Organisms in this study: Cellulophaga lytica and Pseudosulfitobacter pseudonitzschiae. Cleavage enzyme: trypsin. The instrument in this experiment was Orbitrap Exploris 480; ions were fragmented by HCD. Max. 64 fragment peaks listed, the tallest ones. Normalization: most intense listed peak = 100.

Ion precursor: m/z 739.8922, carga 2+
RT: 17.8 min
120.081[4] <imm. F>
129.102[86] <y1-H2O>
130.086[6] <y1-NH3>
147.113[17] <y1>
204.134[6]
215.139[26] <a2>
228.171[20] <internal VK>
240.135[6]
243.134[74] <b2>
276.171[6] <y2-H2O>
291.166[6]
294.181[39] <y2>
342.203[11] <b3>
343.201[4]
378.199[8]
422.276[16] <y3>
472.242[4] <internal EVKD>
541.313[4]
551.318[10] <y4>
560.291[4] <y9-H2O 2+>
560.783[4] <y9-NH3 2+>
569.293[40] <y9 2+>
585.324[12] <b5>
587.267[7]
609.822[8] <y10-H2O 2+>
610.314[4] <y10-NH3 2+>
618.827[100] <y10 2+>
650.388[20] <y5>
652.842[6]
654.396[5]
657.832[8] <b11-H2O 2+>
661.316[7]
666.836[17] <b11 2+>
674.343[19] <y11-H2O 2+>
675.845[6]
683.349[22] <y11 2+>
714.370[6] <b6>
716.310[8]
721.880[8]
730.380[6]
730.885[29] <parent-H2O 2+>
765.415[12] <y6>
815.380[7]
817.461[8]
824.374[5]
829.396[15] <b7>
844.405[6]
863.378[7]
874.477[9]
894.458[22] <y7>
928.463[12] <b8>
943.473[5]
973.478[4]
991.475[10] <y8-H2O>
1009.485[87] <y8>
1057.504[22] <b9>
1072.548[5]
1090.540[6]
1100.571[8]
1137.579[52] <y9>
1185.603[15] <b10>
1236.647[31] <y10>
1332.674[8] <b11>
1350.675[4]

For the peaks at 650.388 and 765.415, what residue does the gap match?
The residue mass of aspartate (D) is 115.027, which matches the gap of 115.027.

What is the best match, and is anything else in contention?
LEVKDEDVEKFK (confidence 99%)

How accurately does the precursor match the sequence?
Theoretical m/z 739.8905; mass error +2.3 ppm.

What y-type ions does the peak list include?
y1, y2, y3, y4, y5, y6, y7, y8, y9, y10 and y11.

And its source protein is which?
Zinc-dependent metalloprotease (Celly_0681, F0RBB3, Cellulophaga lytica), residues 294 to 305.

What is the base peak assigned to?
Peak m/z 618.827 -> y10 2+: the last 10 residues (VKDEDVEKFK), charge 2+.